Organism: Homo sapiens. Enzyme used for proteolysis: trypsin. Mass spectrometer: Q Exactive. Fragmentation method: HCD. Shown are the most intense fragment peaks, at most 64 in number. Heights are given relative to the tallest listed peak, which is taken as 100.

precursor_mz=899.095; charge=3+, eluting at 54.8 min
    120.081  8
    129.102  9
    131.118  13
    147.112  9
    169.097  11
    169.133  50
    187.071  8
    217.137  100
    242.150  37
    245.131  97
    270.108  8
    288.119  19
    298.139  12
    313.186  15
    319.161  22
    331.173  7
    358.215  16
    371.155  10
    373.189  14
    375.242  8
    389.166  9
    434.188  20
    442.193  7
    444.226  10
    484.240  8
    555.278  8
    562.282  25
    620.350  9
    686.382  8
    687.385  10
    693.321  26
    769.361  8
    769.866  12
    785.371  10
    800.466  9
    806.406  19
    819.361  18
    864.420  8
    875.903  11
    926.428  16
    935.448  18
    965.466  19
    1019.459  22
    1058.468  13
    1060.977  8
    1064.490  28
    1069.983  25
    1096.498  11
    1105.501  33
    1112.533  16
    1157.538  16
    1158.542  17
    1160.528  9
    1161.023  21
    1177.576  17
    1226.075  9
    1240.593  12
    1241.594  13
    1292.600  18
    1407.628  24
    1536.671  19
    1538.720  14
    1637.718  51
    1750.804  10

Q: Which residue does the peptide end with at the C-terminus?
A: Lysine, K.

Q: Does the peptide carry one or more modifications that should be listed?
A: No.

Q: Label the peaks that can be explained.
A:
y1 147.112
y3 319.161
y4 434.188
y5 562.282
y6 693.321
y7 806.406
y8 935.448
y9 1064.490
y10 1177.576
y11 1292.600
y12 1407.628
y13 1536.671
y14 1637.718
y14^2 819.361
y15 1750.804
y15^2 875.903
y16^2 926.428
y18^2 1019.459
y19^2 1069.983
y20^2 1105.501
y22^2 1226.075
b2 245.131
b3 358.215
y1-H2O 129.102
y19-H2O^2 1060.977
y20-H2O^2 1096.498
y21-NH3^2 1161.023
a2 217.137
GE internal 187.071
LQ internal 242.150
TGE-H2O internal 270.108
TGE internal 288.119
LQA internal 313.186
MLQ internal 373.189
TGET internal 389.166
MLQA internal 444.226

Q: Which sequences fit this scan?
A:
1. IMLQATGETITEDDIEELMKDGDK | 0.99